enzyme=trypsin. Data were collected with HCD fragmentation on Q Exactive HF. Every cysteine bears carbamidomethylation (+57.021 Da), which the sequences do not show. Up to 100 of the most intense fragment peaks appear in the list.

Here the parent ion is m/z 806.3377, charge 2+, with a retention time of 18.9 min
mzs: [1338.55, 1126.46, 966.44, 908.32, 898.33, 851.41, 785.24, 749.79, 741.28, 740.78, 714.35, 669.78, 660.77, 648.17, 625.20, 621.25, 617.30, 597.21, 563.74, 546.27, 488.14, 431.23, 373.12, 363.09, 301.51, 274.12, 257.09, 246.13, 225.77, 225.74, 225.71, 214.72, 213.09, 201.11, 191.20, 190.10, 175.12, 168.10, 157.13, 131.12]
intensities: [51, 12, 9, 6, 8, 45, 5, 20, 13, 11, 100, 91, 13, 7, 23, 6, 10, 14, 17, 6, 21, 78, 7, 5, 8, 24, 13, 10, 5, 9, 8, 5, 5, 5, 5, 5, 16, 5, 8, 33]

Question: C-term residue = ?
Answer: Residue: arginine (R).

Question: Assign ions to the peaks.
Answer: 175.12 = y1 +R, 431.23 = y5, 546.27 = y6 +D, 617.30 = y7 +A, 714.35 = y8 +P, 851.41 = y9 +H, 966.44 = y10 +D, 1126.46 = y11 +C, 563.74 = y11++, 621.25 = y12++ +D, 1338.55 = y13 +P, 669.78 = y13++, 749.79 = y14++ +C, 274.12 = b2 +IC, 898.33 = b7, 660.77 = y13-H2O++, 740.78 = y14-H2O++, 741.28 = y14-NH3++, 246.13 = a2, 213.09 = int PD, 373.12 = int CPD, 488.14 = int PDCD, 625.20 = int PDCDH

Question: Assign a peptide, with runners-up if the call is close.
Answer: ICPDCDHPADGAGAR (confident, 99%)

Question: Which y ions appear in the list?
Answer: y1, y5, y6, y7, y8, y9, y10, y11, y12, y13 and y14.

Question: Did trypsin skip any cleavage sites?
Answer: No site was missed.

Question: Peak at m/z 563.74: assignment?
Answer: m/z 563.74 corresponds to y11++, i.e. the last 11 residues (CDHPADGAGAR), charge 2+.

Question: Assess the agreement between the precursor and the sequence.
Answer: Calc. m/z 806.3356, error +2.6 ppm.